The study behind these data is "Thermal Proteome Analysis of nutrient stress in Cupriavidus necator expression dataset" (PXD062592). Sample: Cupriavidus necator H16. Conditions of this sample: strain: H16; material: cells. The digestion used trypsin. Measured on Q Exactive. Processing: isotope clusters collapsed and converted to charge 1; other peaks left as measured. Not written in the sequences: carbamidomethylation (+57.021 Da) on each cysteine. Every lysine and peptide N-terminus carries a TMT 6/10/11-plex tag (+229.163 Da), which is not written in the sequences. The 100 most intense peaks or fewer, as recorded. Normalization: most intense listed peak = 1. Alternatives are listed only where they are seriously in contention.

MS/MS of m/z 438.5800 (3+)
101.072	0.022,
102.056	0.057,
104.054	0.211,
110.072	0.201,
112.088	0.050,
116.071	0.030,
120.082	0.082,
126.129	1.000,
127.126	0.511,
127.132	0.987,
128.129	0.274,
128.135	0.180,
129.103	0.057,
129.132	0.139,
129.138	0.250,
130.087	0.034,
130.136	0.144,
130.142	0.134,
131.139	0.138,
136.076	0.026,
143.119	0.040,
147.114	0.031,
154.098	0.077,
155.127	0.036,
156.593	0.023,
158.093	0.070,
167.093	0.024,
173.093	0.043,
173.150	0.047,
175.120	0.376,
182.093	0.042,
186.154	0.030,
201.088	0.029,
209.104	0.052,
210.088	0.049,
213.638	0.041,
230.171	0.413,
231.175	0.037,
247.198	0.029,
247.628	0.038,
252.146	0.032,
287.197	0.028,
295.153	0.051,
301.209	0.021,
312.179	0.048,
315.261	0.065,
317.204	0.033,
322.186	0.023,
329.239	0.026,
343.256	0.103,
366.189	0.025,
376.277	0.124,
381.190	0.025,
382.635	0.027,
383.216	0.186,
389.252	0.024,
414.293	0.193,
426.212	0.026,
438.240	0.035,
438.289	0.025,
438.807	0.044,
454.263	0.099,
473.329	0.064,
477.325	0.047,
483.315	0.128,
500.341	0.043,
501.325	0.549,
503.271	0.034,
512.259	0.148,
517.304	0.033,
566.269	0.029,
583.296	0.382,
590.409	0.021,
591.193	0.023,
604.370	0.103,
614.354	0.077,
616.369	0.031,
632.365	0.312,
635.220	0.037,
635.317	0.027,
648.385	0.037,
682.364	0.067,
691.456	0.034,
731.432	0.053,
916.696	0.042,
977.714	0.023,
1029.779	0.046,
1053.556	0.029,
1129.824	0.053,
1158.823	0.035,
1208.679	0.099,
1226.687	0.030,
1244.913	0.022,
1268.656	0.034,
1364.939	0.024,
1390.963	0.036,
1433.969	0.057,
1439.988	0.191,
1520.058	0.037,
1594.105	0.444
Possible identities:
1. IASMVAEAHR	99%
PTMs: only the fixed ones
Molecular formula: C53[13C]4H97N16[15N]O16S
Calculated monoisotopic mass: 1312.7124 Da
Intensity explained: 74%
Neutral mass: 1312.718 Da
Peptide ends: one end was not made by the enzyme
Order not shown by the fragments: none
Matched peaks: 126.13 reporter ion, 127.13 reporter ion, 501.33 b3, 127.13 reporter ion, 230.17 tag ion, 583.30 y5, 175.12 y1, 632.37 b4, 128.13 reporter ion, 129.14 reporter ion, 104.05 immonium M, 110.07 immonium H, 414.29 b2, 383.22 y3, 128.14 reporter ion, 512.26 y4, 130.14 reporter ion, 129.13 reporter ion, 131.14 reporter ion, 130.14 reporter ion, 483.32 b3-18, 343.26 b1, 604.37 a4, 614.35 b4-18, 158.09 y1-17, 682.36 y6, 315.26 a1, 473.33 a3, 102.06 immonium E, 731.43 b5, 209.10 internal AH, 295.15 y2-17, 112.09 immonium R-17, 312.18 y2, 173.09 internal AE-28, 247.63 y4-18^2, 231.18 tag ion M+1, 566.27 y5-17, 201.09 internal AE, 366.19 y3-17, 156.59 y2^2